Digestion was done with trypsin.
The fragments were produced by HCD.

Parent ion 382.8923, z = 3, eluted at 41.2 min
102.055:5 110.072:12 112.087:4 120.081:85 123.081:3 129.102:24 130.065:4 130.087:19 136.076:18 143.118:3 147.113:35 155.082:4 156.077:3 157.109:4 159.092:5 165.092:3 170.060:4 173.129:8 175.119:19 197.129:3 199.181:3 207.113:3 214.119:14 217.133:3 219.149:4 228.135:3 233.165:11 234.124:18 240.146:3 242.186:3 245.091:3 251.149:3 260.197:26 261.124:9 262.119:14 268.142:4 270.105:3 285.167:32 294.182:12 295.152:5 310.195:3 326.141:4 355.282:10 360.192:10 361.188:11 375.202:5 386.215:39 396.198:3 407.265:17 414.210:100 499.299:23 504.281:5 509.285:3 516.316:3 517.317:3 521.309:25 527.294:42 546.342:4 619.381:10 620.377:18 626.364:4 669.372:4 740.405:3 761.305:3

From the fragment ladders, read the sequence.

Precursor m/z 382.8923, charge 3+, neutral mass 1145.655 Da.

The y ladder begins at 19.018 (water plus a proton) and is read from the C-terminus:
y1 147.113: +128.095 = K
y2 260.197: +113.084 = L/I
y3 407.265: +147.068 = F
y4 521.309: +114.044 = N
y5 620.377: +99.068 = V
Delta (MH+ - last y): 526.29 = a gap, left open

b ladder, read from the N-terminal end, beginning with a proton (1.007):
b2 285.167: +284.160 = a gap, perhaps Q + R
b3 414.210: +129.043 = E
b4 527.294: +113.084 = L/I
b5 626.364: +99.070 = V
b6 740.405: +114.041 = N
Mass difference, last b ion to MH+ minus H2O: 388.25 = a gap, left open

Combined: <284.160>ELVNFLK. These steps give only the mass of each gap. Mass does not tell L from I, so L stands for either.

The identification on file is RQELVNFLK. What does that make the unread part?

Gap 284.160 -> RQ (284.160)
Its calculated mass is 1145.656 Da, and the precursor gives 1145.655.

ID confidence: 99%
What each peak is:
102.055 imm(E)
112.087 imm(R-NH3)
120.081 imm(F)
129.102 y_1-H2O+
130.087 y_1-NH3+
147.113 y_1+
214.119 int(VN)
234.124 int(NF-CO)
242.186 y_2-H2O+
260.197 y_2+
262.119 int(NF)
268.142 b_2-NH3+
285.167 b_2+
361.188 int(VNF)
375.202 int(NFL)
386.215 a_3+
396.198 b_3-H2O+
407.265 y_3+
414.210 b_3+
499.299 a_4+
504.281 y_4-NH3+
509.285 b_4-H2O+
521.309 y_4+
527.294 b_4+
620.377 y_5+
626.364 b_5+
740.405 b_6+